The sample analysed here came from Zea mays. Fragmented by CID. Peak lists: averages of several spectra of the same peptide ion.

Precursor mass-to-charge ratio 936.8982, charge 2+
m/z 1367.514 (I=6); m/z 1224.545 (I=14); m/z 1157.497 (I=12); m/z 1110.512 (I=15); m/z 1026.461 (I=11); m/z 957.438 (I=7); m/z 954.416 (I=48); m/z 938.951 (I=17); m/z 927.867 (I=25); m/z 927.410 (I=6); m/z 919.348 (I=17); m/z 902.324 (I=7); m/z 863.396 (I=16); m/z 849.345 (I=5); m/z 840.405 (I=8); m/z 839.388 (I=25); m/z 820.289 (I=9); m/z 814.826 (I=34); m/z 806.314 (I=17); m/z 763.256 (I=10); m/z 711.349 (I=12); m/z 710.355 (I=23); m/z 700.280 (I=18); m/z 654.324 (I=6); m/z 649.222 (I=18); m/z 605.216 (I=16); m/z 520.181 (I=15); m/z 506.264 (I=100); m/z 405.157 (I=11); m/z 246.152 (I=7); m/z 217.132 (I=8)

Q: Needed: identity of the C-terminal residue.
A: Arginine [R].

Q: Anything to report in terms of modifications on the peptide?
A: The answer is yes: carbamidomethylation on C3.

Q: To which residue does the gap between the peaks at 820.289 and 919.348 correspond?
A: The difference is 99.059, which corresponds to valine (V), residue mass 99.068.

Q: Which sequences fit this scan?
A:
#1 MIC[+57.0215]DENGVDEGFPYAR (0.99)

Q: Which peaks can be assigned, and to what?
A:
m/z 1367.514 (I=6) b(12); m/z 1224.545 (I=14) y(11); m/z 1157.497 (I=12) unassigned; m/z 1110.512 (I=15) y(10); m/z 1026.461 (I=11) unassigned; m/z 957.438 (I=7) unassigned; m/z 954.416 (I=48) y(8); m/z 938.951 (I=17) unassigned; m/z 927.867 (I=25) precursor-H2O 2+; m/z 927.410 (I=6) unassigned; m/z 919.348 (I=17) b(8); m/z 902.324 (I=7) b(8)-NH3; m/z 863.396 (I=16) unassigned; m/z 849.345 (I=5) unassigned; m/z 840.405 (I=8) y(7) isotope; m/z 839.388 (I=25) y(7); m/z 820.289 (I=9) b(7); m/z 814.826 (I=34) y(14) 2+; m/z 806.314 (I=17) y(14)-NH3 2+; m/z 763.256 (I=10) b(6); m/z 711.349 (I=12) y(6) isotope; m/z 710.355 (I=23) y(6); m/z 700.280 (I=18) unassigned; m/z 654.324 (I=6) unassigned; m/z 649.222 (I=18) b(5); m/z 605.216 (I=16) unassigned; m/z 520.181 (I=15) b(4); m/z 506.264 (I=100) y(4); m/z 405.157 (I=11) b(3); m/z 246.152 (I=7) y(2); m/z 217.132 (I=8) a(2)

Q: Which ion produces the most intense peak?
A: The m/z 506.264 peak is y(4), meaning the last 4 residues (PYAR), charge 1+.

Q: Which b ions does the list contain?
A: b3, b4, b5, b6, b7, b8 and b12.

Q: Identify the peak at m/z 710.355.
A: The ion at m/z 710.355 is y(6), corresponding to the last 6 residues (GFPYAR), charge 1+.